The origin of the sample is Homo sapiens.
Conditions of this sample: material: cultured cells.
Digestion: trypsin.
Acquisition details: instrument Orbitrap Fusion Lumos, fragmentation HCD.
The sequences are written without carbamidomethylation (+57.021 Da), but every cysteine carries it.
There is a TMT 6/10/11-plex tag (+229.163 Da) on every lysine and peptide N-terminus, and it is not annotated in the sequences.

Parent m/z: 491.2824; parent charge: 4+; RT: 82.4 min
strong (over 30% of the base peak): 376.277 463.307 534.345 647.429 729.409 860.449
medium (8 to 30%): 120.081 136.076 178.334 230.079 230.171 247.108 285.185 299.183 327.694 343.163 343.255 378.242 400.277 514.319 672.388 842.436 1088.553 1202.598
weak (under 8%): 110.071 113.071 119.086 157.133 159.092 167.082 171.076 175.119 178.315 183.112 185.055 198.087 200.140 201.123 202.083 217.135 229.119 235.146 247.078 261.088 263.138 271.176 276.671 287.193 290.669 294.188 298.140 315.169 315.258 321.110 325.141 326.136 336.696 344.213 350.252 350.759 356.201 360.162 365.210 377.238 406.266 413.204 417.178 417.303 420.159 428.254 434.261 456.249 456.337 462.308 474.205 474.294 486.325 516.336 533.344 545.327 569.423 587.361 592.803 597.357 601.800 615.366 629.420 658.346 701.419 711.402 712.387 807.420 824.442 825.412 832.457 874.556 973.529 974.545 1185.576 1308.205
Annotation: y1 +K (376.277), y2 +S (463.307), y3 +A (534.345), y4 +L (647.429), y6 +NI (874.556), b1 +I (343.255), b2 +G (400.277), b3 +N (514.319), b4 +T (615.366), b5 +G (672.388), b6 +G (729.409), b7 +M (860.449), b8 +L (973.529), b9 +D (1088.553), b10 +N (1202.598), y3-H2O (516.336), y4-H2O (629.420), b4-H2O (597.357), b6-H2O (711.402), b6-NH3 (712.387), b7-H2O (842.436), b10-NH3 (1185.576), a1 (315.258), a3 (486.325), a6 (701.419), a7 (832.457), int. LD-CO (201.123), int. DN-CO (202.083), int. LD (229.119), int. DN (230.079), int. LDN (343.163), int. GMLD (417.178), int. LDNI (456.249), int. MLDN (474.205), whole tag (230.171)
Candidate sequences:
* IGNTGGMLDNILASK (prob. 99%)
Modifications: only the fixed ones
Theoretical neutral mass: 1961.1021 Da
Precursor error: -0.8 ppm
Intensity explained: 68%
Bonds covered: 14 of 14
Protein: ATP-citrate synthase (ACLY, P53396)
Location: 636-650
Neutral mass: 1961.100 Da
Residues whose order the peaks leave open: none